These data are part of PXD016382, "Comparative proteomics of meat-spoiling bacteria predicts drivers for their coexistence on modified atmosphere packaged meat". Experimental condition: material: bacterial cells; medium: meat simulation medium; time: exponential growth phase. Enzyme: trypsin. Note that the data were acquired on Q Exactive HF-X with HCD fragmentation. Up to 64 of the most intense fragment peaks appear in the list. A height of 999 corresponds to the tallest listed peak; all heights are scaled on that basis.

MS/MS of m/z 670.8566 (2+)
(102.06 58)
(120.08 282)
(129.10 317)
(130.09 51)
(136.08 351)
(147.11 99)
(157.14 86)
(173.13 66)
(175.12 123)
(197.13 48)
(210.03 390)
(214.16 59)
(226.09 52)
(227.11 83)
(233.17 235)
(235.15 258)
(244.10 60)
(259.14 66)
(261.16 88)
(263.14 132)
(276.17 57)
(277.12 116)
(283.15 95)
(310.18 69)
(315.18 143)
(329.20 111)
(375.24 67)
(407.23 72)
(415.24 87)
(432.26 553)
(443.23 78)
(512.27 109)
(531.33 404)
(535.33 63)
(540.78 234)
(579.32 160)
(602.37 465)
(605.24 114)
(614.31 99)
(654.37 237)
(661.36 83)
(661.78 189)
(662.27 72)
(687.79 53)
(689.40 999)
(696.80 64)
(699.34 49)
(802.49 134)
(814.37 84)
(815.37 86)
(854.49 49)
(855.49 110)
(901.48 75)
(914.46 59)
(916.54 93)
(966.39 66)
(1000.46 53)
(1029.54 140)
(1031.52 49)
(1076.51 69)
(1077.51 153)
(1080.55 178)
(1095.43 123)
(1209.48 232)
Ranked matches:
1. LFGPEFDKPYK: near certain
Mass error: +13.0 ppm; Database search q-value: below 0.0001; Neutral mass: 1339.699 Da; Residues the ladder does not order: E5-D7
Fragment ions:
ion	m/z
y1	147.11
y2	310.18
y3	407.23
y4	535.33
y8(2+)	512.27
y9	1080.55
y9(2+)	540.78
y10(2+)	614.31
b2	261.16
b4	415.24
y1-18	129.10
y1-17	130.09
a2	233.17
imm(E)	102.06
imm(F)	120.08
imm(Y)	136.08